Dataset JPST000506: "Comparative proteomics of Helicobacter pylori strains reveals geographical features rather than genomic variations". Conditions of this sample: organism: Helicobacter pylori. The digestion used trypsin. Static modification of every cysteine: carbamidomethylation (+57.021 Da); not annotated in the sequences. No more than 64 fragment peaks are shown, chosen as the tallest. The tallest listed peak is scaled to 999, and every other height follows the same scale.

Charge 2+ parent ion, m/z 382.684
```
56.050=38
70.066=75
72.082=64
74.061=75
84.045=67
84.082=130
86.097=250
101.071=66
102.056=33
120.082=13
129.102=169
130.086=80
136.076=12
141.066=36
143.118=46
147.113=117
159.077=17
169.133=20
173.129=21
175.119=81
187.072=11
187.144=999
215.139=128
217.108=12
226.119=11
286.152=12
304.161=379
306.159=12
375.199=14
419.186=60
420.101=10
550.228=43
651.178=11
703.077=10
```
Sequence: not identified
Observed mass: 763.353 Da